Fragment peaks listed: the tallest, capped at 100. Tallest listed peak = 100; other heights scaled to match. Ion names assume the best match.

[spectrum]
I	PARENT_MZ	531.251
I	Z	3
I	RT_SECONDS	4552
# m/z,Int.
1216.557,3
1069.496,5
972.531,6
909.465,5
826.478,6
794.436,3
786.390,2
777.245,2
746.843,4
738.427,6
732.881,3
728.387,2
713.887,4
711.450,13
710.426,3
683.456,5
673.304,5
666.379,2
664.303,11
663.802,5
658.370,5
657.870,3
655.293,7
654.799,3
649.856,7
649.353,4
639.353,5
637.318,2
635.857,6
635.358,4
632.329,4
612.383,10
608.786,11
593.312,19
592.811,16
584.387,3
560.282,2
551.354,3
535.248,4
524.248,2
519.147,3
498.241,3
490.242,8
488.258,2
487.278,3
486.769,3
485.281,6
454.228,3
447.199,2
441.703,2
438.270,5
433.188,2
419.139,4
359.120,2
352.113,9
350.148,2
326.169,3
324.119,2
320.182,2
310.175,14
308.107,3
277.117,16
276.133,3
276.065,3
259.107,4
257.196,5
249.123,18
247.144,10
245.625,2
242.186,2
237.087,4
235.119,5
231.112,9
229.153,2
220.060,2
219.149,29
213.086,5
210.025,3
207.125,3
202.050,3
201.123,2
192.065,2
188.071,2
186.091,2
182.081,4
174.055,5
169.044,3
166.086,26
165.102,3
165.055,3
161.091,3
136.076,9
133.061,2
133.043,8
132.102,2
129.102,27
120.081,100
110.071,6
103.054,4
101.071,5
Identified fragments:
182.081	y1 +Y
310.175	y2 +K
438.270	y3 +K
551.354	y4 +L
666.379	y5 +D
794.436	y6 +Q
909.465	y7 +D
1069.496	y8 +C[+57.0215]
535.248	y8^2
1216.557	y9 +F
608.786	y9^2
673.304	y10^2 +E
746.843	y11^2 +F
247.144	b2 +VF
649.353	y5-17
664.303	y10-18^2
219.149	a2
359.120	int. DQD
519.147	int. C[+57.0215]DQD
101.071	Q immonium
120.081	F immonium
133.043	C(cam) immonium
136.076	Y immonium
Top candidate: VFEFC[+57.0215]DQDLKKY
How sure: confident, 99%
PTMs: carbamidomethylation on C5
Molecular formula: C73H106N16O22S
Share of listed intensity explained: 39%
Bond coverage: 11 of 11
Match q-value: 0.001
Source protein: Cyclin-dependent kinase 5 (CDK5, Q00535)
Protein's organism: Homo sapiens
Order not fixed by the main ion series: none
Likely interfering peptide: IRSQPGVPHPDIQF, 3+, precursor 530.95. Ions: y1 166.086, b4 485.281, b6 639.353, b7 738.427, b9 972.531

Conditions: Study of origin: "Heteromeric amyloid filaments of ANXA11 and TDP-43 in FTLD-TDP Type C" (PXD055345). The specimen is from Homo sapiens. Sample conditions: material: prefrontal cortex, sarkosyl-insoluble filament extract; clinical group: FTLD-TDP type C; extract: sarkosyl-insoluble, chymotrypsin digest; fraction: 4. Cleavage enzyme: chymotrypsin. Instrument = Q Exactive Plus; fragmentation = HCD.